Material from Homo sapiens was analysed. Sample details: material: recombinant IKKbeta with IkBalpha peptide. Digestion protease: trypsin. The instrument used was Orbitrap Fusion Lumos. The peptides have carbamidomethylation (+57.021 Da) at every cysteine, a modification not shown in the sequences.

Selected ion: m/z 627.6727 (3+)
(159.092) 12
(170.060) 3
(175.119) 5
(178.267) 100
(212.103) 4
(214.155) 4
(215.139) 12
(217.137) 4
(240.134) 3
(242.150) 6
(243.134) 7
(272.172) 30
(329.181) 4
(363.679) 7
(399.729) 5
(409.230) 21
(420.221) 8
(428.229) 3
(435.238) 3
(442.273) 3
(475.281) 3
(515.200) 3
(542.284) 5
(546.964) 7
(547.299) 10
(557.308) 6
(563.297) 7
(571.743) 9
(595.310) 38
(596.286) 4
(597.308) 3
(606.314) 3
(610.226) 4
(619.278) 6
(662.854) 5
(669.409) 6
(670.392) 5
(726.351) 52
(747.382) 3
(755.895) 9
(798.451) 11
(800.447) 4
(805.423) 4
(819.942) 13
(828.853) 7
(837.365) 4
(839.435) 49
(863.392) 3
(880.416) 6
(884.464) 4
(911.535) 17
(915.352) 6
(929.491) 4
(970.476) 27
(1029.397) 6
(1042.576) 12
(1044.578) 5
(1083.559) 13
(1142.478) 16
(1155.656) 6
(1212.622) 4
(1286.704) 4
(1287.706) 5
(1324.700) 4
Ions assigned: 159.092 -> W immonium | 175.119 -> y1 | 214.155 -> LQ-CO internal | 215.139 -> a2 | 242.150 -> LQ internal | 243.134 -> b2 | 272.172 -> y2 | 363.679 -> y5(2+) | 399.729 -> b6(2+) | 409.230 -> y3 | 420.221 -> y6(2+) | 428.229 -> WLQ internal | 542.284 -> y8(2+) | 546.964 -> y12(3+) | 547.299 -> y12(3+) M+1 | 557.308 -> b4 | 595.310 -> y4 | 606.314 -> y9(2+) | 662.854 -> y10(2+) | 670.392 -> b5 | 726.351 -> y5 | 747.382 -> y11-NH3(2+) | 755.895 -> y11(2+) | 798.451 -> b6 | 805.423 -> b12(2+) | 819.942 -> y12(2+) | 839.435 -> y6 | 884.464 -> y13(2+) | 911.535 -> b7 | 970.476 -> y7 | 1042.576 -> b8 | 1083.559 -> y8 | 1155.656 -> b9 | 1286.704 -> b10 | 1287.706 -> b10 M+1 | 1324.700 -> y10
Top hit: LEKWLQLMLMWHPR (confidence 99%)
Modifications: none
Molecular formula: C89H137N23O18S2
Error: +0.5 ppm
Cleavages seen: 13 of 13
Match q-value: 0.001
Protein match: Inhibitor of nuclear factor kappa-B kinase subunit beta (IKBKB, O14920)
Protein positions: 273-286
Species: Homo sapiens
Measured neutral mass: 1879.996 Da